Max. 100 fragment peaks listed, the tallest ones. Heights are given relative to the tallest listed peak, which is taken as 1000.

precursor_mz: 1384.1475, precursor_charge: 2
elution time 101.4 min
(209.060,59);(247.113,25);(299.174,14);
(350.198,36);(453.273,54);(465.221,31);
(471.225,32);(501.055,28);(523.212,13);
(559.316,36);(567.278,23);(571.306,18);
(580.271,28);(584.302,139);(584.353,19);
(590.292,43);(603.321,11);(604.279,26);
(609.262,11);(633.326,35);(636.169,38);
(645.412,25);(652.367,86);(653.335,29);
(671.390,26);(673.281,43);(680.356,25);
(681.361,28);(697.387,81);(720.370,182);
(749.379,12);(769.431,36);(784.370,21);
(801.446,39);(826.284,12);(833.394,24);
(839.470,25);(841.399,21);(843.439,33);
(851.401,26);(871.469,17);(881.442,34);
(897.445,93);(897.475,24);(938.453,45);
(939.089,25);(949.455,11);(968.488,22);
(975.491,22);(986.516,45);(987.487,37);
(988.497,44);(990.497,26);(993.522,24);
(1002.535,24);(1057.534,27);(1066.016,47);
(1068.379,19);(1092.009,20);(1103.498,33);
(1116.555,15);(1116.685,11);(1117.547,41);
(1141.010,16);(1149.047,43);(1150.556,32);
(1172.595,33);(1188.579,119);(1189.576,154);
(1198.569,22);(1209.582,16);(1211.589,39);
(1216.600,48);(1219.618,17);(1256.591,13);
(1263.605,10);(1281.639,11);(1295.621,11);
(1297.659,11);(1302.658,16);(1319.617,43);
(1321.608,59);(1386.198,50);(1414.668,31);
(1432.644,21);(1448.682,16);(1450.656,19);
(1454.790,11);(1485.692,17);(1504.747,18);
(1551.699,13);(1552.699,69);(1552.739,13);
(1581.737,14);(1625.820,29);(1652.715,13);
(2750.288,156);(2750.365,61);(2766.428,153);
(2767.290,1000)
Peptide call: NQLDIISMAETTMMPEEIELEMAK
Conf.: highly likely
PTMs: none; Formula: C116H195N27O42S4; Calculated mass: 2766.2836 Da; Precursor mass error: -1.1 ppm; Backbone bonds with an ion: 9 of 23; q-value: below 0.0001; Source protein: bMERB domain-containing protein 1 (BMERB1, Q96MC5); Location: 36-59; Organism: Homo sapiens; Neutral mass: 2766.280 Da
Labelled peaks:
* 720.37 = y6+
* 1188.58 = y10+
* 1319.62 = y11+
* 1450.66 = y12+
* 1551.70 = y13+
* 1149.05 = y20++
* 471.23 = b4+
* 584.30 = b5+
* 697.39 = b6+
* 986.52 = b9+
* 1216.60 = b11+
* 1448.68 = b13+
* 1432.64 = y12-H2O+
* 567.28 = b5-NH3+
* 680.36 = b6-NH3+
* 897.45 = b8-H2O+
* 968.49 = b9-H2O+
* 1198.57 = b11-H2O+
* 2767.29 = parent+
* 1189.58 = y10+ iso1

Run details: Sampled organism(s): Homo sapiens. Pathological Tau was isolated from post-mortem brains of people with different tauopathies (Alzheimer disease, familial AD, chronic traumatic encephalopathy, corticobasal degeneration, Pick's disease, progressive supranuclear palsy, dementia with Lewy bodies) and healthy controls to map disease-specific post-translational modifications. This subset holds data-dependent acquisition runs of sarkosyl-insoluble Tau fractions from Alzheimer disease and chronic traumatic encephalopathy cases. The sample: material: cerebral cortex; clinical group: Alzheimer disease; extract: sarkosyl-insoluble fraction. For digestion, trypsin was used. MS/MS acquired on timsTOF Pro.